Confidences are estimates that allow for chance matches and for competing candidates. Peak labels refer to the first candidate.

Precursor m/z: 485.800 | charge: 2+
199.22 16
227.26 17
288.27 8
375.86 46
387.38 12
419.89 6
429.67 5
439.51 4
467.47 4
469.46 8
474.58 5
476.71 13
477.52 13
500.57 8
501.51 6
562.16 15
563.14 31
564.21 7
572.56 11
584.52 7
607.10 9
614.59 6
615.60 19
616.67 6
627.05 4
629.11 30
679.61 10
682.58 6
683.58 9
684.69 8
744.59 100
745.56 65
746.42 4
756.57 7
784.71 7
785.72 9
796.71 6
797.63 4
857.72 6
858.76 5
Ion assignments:
288.27  y2 +LR
387.38  y3 +V
615.60  y5 +EV
744.59  y6 +E
857.72  y7 +L
227.26  b2 +LL
584.52  b5 +EEV
683.58  b6 +V
796.71  b7 +L
469.46  y4-NH3
467.47  b4-H2O
199.22  a2
476.71  precursor-H2O 2+
616.67  y5 isotope
Proposed peptide: LLEEVVLR
How sure: secure, 99%
Calculated mass: 969.5859 Da; Intensity explained: 41%; Backbone bonds with an ion: 6 of 7; Measured neutral mass: 969.585 Da; Order not fixed by the main ion series: E4-V5

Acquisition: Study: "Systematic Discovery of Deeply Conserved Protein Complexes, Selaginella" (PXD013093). The analysed material came from Selaginella moellendorffii. Conditions of this sample: run type: fraction series; material: green tissue; extract: native protein extract, size exclusion chromatography; fraction: SEC fraction 23. Peptides were produced with trypsin as the protease. The data come from Orbitrap Fusion Lumos. Low-resolution MS/MS; allow 0.5 m/z on fragment masses.